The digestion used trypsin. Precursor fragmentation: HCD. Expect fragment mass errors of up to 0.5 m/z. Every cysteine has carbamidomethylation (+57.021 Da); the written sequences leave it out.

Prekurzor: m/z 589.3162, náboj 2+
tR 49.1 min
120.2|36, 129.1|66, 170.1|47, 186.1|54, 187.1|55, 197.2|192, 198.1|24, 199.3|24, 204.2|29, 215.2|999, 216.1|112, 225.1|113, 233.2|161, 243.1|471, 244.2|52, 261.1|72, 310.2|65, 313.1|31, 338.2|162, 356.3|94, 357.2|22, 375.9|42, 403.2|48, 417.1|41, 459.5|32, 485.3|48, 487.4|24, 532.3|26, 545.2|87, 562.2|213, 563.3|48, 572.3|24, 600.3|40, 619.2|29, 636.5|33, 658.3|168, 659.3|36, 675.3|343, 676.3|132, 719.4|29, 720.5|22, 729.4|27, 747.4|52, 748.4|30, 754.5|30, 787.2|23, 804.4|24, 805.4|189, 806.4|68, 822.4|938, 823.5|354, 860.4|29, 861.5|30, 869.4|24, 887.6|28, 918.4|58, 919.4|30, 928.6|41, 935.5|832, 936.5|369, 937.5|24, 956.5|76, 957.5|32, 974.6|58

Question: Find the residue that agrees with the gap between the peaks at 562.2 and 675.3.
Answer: The spacing of 113.1 matches leucine or isoleucine (L/I), whose residue mass is 113.1.

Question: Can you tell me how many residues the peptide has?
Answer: 10 residues long.

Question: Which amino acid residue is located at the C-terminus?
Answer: Glycine (G).

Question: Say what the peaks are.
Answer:
* 204.2 = y2 +QG
* 562.2 = y5 +RDS
* 675.3 = y6 +L
* 822.4 = y7 +F
* 935.5 = y8 +I
* 243.1 = b2 +EI
* 356.3 = b3 +I
* 887.6 = b7
* 974.6 = b8 +S
* 186.1 = y2-H2O
* 187.1 = y2-NH3
* 545.2 = y5-NH3
* 658.3 = y6-NH3
* 804.4 = y7-H2O
* 805.4 = y7-NH3
* 225.1 = b2-H2O
* 338.2 = b3-H2O
* 485.3 = b4-H2O
* 754.5 = b6-H2O
* 869.4 = b7-H2O
* 956.5 = b8-H2O
* 215.2 = a2
* 120.2 = Imm-F
* 357.2 = b3 isotope
* 563.3 = y5 isotope
* 659.3 = y6-NH3 isotope
* 676.3 = y6 isotope
* 806.4 = y7-NH3 isotope
* 823.5 = y7 isotope
* 936.5 = y8 isotope

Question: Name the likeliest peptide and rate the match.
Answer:
* EIIFLRDSQG, probability 0.99

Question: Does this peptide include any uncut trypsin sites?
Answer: 1 (after R6).

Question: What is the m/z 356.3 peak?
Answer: Identity of m/z 356.3: b3 - the first 3 residues (EII), charge 1+.

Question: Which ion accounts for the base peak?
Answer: The peak at m/z 215.2 is a2: the first 2 residues (EI), charge 1+, minus CO.